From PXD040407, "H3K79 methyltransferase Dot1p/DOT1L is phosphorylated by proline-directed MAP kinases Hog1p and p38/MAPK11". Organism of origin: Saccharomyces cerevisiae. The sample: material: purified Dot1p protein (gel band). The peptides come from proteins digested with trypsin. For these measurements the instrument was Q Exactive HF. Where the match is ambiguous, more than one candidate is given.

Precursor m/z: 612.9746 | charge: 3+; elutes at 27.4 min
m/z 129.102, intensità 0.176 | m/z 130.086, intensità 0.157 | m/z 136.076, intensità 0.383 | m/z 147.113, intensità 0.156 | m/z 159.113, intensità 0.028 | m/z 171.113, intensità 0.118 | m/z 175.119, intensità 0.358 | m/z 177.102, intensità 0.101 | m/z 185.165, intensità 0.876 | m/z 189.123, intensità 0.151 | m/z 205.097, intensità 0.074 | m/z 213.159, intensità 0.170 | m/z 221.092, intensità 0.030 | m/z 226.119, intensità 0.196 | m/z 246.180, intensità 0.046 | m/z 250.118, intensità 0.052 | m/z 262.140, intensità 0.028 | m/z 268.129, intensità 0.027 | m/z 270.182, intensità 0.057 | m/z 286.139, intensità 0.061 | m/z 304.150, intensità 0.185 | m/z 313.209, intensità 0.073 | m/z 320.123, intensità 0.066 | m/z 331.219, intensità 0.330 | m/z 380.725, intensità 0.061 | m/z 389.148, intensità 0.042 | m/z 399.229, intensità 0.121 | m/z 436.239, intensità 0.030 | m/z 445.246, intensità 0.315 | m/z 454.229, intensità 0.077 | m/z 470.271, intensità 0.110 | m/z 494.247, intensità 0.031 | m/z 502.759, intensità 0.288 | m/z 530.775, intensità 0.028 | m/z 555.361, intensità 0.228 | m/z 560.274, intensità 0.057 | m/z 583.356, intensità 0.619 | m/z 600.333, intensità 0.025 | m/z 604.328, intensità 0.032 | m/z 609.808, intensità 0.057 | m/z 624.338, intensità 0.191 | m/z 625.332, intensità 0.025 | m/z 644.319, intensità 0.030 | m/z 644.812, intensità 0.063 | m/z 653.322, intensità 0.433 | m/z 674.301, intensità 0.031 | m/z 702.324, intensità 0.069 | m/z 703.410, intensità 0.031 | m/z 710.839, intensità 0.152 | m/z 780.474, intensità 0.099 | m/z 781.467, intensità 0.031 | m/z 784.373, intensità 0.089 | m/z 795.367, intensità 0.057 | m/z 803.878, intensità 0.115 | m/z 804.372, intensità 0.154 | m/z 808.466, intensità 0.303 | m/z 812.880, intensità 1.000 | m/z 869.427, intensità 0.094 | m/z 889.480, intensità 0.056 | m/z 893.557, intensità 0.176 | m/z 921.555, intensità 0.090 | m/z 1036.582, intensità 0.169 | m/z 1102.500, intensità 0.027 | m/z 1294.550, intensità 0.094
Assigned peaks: 175.119: y1 +R | 331.219: y2 +R | 380.725: y6^2 | 889.480: y7 +E | 445.246: y7^2 | 502.759: y8^2 +D | 560.274: y9^2 +D | 609.808: y10^2 +V | 653.322: y11^2 +S | 710.839: y12^2 +D | 784.373: y13^2 +F | 812.880: y14^2 +G | 869.427: y15^2 +I | 213.159: b2 +VI | 270.182: b3 +G | 313.209: y2-H2O | 436.239: y7-H2O^2 | 494.247: y8-NH3^2 | 1102.500: y9-NH3 | 644.319: y11-H2O^2 | 644.812: y11-NH3^2 | 702.324: y12-NH3^2 | 803.878: y14-H2O^2 | 804.372: y14-NH3^2 | 185.165: a2 | 171.113: int. IG | 177.102: int. GF-CO | 205.097: int. GF | 320.123: int. GFD
Call: VIGFDSVDDESKVDRR, very high
Mods: none
Chemical formula: C77H125N23O29
Explained intensity: 56%
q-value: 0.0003
Taxon: Saccharomyces cerevisiae